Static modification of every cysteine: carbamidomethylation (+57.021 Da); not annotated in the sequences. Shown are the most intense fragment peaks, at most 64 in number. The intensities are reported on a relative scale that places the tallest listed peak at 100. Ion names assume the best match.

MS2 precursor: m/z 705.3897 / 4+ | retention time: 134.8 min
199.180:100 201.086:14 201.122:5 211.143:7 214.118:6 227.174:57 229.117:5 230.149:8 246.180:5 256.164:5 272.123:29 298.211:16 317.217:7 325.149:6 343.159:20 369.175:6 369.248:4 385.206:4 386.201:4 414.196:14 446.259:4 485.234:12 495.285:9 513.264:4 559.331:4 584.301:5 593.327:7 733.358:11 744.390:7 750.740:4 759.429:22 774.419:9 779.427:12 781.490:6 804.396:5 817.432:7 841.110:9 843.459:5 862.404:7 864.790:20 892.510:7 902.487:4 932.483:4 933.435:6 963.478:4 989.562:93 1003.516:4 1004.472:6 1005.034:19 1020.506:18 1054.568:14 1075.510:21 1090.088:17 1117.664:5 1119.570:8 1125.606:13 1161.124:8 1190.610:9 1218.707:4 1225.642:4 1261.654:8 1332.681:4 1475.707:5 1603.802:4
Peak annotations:
246.18,y2+
317.22,y3+
446.26,y4+
593.33,y5+
779.43,y7+
892.51,y8+
989.56,y9+
495.29,y9++
1117.66,y10+
559.33,y10++
1218.71,y11+
759.43,y14++
1005.03,y18++
1054.57,y19++
1090.09,y20++
1125.61,y21++
750.74,y21+++
1161.12,y22++
774.42,y22+++
1225.64,y23++
817.43,y23+++
841.11,y24+++
864.79,y25+++
902.49,y26+++
227.17,b2+
298.21,b3+
369.25,b4+
199.18,a2+
201.09,int(AE)
201.12,int(LS)
211.14,int(PL)
214.12,int(AAA)
230.15,int(TK)
256.16,int(LAA)
272.12,int(AAE)
343.16,int(AAEA)
385.21,int(LAAE)
Likeliest peptide: LLAAEAAAVGYRDPTTTKPLSVFEAVK, secure, 99%
Chemical formula: C128H208N32O39
Intensity explained: 74%
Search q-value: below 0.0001
Source protein: Desmoplakin b (LOC115591463, A0A671W225)
Location: 2305-2331
Protein's organism: Sparus aurata
Order taken from the database: G10-D13, P14-T16, S21-V22, V26-K27

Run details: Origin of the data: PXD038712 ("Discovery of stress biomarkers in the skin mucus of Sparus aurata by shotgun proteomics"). Species: Sparus aurata. Peptides were generated by digestion with trypsin. The peptides were measured on Q Exactive.